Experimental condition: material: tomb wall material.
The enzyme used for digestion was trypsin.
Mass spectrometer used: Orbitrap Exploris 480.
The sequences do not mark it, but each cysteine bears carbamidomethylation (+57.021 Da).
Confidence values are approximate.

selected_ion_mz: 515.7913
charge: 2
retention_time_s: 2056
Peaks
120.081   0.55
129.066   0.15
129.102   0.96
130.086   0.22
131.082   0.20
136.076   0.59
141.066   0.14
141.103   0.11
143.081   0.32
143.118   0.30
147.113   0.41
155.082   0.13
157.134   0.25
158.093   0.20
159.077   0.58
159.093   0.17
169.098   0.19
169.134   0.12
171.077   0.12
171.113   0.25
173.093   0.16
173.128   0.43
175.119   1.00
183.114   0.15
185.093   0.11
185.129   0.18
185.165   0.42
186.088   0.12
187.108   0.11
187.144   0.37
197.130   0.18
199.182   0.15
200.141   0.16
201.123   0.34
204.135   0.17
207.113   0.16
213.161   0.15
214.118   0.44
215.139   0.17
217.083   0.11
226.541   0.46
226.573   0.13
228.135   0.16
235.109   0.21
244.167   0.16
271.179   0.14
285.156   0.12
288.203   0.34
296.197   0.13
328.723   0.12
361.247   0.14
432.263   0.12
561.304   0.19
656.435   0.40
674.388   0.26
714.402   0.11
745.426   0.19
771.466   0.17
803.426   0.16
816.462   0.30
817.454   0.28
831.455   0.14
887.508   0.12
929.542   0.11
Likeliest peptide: TGTDPVVTLK
Confidence: 0.99
PTMs: none
Elemental formula: C45H79N11O16
Theoretical neutral mass: 1029.5706 Da
Explained intensity: 22%
Marked peaks:
129.102	y1-H2O
130.086	y1-NH3
131.082	a2
141.066	b2-H2O
147.113	y1
159.077	b2
328.723	y6(2+)
361.247	y3
656.435	y6
771.466	y7
929.542	y9